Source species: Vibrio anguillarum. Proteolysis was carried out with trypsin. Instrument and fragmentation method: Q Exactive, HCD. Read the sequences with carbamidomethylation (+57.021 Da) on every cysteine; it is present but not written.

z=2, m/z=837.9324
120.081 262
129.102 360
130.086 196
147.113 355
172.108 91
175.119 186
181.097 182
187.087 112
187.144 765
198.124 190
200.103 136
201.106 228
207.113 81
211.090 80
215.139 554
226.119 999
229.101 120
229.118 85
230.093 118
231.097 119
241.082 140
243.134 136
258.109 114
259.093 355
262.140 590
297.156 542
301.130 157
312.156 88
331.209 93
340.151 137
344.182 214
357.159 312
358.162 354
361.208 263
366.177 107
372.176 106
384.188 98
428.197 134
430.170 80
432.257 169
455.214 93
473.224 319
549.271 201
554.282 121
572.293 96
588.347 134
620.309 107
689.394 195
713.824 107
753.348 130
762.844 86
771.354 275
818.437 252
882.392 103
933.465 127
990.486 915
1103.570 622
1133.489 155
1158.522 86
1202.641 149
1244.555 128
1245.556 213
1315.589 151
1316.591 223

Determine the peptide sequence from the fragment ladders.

Precursor at m/z 837.9324 and 2+, hence neutral mass 1673.850 Da.

Take water plus a proton (19.018) as the start and read the y series from the C-terminus:
y1 175.119: +156.101 = R
y(n) 331.209: +156.090 = possibly R, or G + V
y(n) 432.257: +101.048 = T
y(n) 588.347: +156.090 = possibly R, or G + V
y(n) 689.394: +101.047 = T
y(n) 818.437: +129.043 = E
y(n) 933.465: +115.028 = D
y(n) 990.486: +57.021 = G
y(n) 1103.570: +113.084 = L/I
y(n) 1202.641: +99.071 = V
Last y -> MH+ (whole peptide): 472.22 = unidentified residues

b ions, from the N-terminus, starting at a proton (1.007):
b2 215.139: +214.132 = possibly L/I + T
b3 344.182: +129.043 = E
b4 473.224: +129.042 = E
b5 572.293: +99.069 = V

Partial sequence: [gap 214.132]EEVLGDET[gap 156.090]T[gap 156.090]R. Each L may be isoleucine.

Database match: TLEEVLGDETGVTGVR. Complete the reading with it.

214.132: TL, 214.132 by calculation
156.090: GV, 156.090 by calculation
156.090: GV, 156.090 by calculation
The peptide's calculated mass is 1673.847 Da.

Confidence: 0.99
Peaks accounted for: y1 175.119; a2 187.144; b2 215.139; y3 331.209; internal EEV-H2O 340.151; b3 344.182; internal EEV 358.162; internal LEE 372.176; y4 432.257; b4-H2O 455.214; b4 473.224; b5-H2O 554.282; b5 572.293; y6 588.347; y7 689.394; y8 818.437; y9 933.465; y10 990.486; y11 1103.570; y12 1202.641